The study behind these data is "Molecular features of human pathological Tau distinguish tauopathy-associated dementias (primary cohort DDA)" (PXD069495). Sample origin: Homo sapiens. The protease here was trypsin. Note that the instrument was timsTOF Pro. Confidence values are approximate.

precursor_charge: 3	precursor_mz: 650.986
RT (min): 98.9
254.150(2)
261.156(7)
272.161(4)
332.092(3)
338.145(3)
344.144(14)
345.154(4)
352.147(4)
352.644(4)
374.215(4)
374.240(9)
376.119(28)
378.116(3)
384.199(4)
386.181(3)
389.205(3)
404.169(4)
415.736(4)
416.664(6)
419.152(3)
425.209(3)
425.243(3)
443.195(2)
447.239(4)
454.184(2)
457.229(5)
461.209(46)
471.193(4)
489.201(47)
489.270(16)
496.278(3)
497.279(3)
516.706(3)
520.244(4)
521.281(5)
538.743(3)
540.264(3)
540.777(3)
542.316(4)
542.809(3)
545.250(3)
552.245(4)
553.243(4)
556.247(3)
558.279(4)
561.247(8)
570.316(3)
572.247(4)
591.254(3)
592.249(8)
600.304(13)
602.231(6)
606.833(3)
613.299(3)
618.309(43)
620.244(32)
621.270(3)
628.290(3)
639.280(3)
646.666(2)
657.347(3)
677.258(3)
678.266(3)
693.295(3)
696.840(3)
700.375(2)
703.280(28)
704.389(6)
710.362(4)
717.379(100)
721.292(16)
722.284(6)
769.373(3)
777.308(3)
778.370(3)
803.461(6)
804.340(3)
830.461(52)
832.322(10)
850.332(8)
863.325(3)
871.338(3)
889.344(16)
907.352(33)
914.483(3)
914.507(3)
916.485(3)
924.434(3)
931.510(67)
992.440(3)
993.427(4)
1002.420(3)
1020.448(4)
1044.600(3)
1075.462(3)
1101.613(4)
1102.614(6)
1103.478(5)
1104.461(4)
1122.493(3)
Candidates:
* (+27.99)-MTDIMTEGITIVEDINK | 75%
* MT(+27.99)DIMTEGITIVEDINK | 5%
The doubt is over which residue is modified.
Measured neutral mass: 1949.936 Da
Annotation for the leading candidate:
ion	m/z
y2+	261.156
y3+	374.240
y4+	489.270
y5+	618.309
y6+	717.379
y7+	830.461
y7++	415.736
y8+	931.510
y9+	1044.600
y10+	1101.613
b3+	376.119
b4+	489.201
b5+	620.244
b6+	721.292
b7+	850.332
b8+	907.352
b9+	1020.448
y5-H2O+	600.304
y8-NH3+	914.483
y11-H2O++	606.833
y12-H2O++	657.347
b4-H2O+	471.193
b5-H2O+	602.231
b6-H2O+	703.280
b7-H2O+	832.322
b8-H2O+	889.344
b9-H2O+	1002.420
b10-H2O+	1103.478
a4+	461.209
a5+	592.249
a6+	693.295
a9+	992.440
int(GIT-H2O)	254.150
int(GIT)	272.161
int(VED)	344.144
int(IVED)	457.229